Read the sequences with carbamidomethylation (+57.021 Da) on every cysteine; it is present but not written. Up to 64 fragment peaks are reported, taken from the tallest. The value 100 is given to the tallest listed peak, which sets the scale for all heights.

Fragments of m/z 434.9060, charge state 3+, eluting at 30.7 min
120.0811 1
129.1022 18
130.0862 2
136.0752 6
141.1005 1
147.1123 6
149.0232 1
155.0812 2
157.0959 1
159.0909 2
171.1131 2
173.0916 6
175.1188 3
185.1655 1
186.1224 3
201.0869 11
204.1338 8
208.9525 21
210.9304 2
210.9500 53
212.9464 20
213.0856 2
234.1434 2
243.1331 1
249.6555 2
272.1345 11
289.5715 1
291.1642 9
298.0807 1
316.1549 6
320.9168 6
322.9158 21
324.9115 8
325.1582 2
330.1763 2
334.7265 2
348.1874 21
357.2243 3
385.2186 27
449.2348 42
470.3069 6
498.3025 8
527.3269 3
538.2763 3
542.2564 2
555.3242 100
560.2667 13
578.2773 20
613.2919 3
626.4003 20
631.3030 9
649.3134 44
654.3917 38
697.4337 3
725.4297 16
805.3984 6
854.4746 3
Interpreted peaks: 147.1123 (y1 +K) | 204.1338 (y2 +G) | 291.1642 (y3 +S) | 348.1874 (y4 +G) | 449.2348 (y5 +T) | 578.2773 (y6 +E) | 649.3134 (y7 +A) | 325.1582 (y7^2) | 805.3984 (y9 +GV) | 272.1345 (b2 +RD) | 385.2186 (b3 +I) | 498.3025 (b4 +I) | 249.6555 (b4^2) | 555.3242 (b5 +G) | 654.3917 (b6 +V) | 725.4297 (b7 +A) | 854.4746 (b8 +E) | 129.1022 (y1-H2O) | 130.0862 (y1-NH3) | 186.1224 (y2-H2O) | 330.1763 (y4-H2O) | 560.2667 (y6-H2O) | 631.3030 (y7-H2O) | 316.1549 (y7-H2O^2) | 357.2243 (a3) | 470.3069 (a4) | 527.3269 (a5) | 626.4003 (a6) | 697.4337 (a7) | 157.0959 (internal GV) | 171.1131 (internal IG) | 173.0916 (internal AE-CO) | 201.0869 (internal AE)
Proposed sequence: RDIIGVAETGSGK
Confidence: 99%
Close rivals: n/a
Mods: none
Molecular formula: C54H95N17O20
Monoisotopic mass: 1301.6939 Da
Backbone bonds with an ion: 11 of 12
Observed mass: 1301.696 Da

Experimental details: The sample analysed here came from Homo sapiens. Fragmentation was done with HCD.